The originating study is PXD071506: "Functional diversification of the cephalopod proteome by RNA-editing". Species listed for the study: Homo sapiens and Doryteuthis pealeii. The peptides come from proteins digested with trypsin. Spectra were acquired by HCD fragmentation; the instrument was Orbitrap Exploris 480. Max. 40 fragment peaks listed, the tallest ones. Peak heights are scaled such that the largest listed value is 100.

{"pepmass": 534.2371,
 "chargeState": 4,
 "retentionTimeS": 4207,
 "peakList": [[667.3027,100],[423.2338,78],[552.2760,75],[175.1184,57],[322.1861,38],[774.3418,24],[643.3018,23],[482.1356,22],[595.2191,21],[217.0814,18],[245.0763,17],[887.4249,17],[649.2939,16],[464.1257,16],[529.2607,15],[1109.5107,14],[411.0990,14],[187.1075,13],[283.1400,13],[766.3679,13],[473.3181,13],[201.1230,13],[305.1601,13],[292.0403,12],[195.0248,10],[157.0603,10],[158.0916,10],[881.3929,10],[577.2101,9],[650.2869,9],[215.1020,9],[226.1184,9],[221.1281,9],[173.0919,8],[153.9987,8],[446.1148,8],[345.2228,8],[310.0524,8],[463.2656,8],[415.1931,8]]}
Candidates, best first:
1. C[Cysteinyl]STALMNGKDLDVDETFR: high
Elemental formula: C86H140N24O33S3
Matched intensity: 77%
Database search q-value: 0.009
Observed mass: 2132.919 Da
Order taken from the database: C1-S2, M6-K9, D10-L11
Peak labels: 158.0916 is y1-NH3, 173.0919 is int(TA), 175.1184 is y1, 187.1075 is int(DV-CO), 195.0248 is a1, 215.1020 is int(DV), 217.0814 is int(DE-CO), 245.0763 is int(DE), 292.0403 is b2-H2O, 305.1601 is y2-NH3, 310.0524 is b2, 322.1861 is y2, 411.0990 is b3, 415.1931 is int(NGKD), 423.2338 is y3, 464.1257 is b4-H2O, 482.1356 is b4, 552.2760 is y4, 577.2101 is b5-H2O, 595.2191 is b5, 649.2939 is y5-H2O, 667.3027 is y5, 766.3679 is y6, 881.3929 is y7, 1109.5107 is y9